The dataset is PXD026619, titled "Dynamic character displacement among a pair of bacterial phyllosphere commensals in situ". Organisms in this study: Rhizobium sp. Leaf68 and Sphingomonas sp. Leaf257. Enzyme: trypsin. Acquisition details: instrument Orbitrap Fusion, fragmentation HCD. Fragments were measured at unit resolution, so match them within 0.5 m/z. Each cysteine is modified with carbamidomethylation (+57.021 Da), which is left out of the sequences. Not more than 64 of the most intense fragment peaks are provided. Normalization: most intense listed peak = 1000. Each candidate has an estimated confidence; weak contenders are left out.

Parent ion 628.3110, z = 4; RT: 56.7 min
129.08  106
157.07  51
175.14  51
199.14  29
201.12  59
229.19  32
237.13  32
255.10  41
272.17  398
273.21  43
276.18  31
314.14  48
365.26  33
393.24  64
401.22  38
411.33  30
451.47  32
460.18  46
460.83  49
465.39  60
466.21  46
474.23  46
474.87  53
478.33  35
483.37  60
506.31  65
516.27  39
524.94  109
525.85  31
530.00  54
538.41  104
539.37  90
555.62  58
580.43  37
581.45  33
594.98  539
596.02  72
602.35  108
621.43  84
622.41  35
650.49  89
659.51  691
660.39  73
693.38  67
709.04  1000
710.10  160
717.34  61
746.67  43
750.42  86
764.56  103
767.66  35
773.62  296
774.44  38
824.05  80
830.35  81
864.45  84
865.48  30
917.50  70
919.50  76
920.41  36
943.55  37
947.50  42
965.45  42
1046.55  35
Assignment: GVVHIDENTEVELRPEYEEPR (prob. 99%)
Mods: none
Chemical formula: C108H168N30O39
Theoretical neutral mass: 2509.2085 Da
Precursor mass error: +2.5 ppm
Explained intensity: 67%
Order not shown by the fragments: G1-H4, P15-E16, Y17-E18
Assignments: 175.14 -> y1 | 272.17 -> y2 | 401.22 -> y3 | 201.12 -> y3^2 | 693.38 -> y5 | 919.50 -> y7 | 538.41 -> y8^2 | 594.98 -> y9^2 | 659.51 -> y10^2 | 709.04 -> y11^2 | 773.62 -> y12^2 | 824.05 -> y13^2 | 393.24 -> b4 | 506.31 -> b5 | 621.43 -> b6 | 750.42 -> b7 | 864.45 -> b8 | 965.45 -> b9 | 650.49 -> y10-18^2 | 764.56 -> y12-18^2 | 947.50 -> b9-18 | 129.08 -> a2 or b3^2 | 622.41 -> b6 13C | 865.48 -> b8 13C | 920.41 -> y7 13C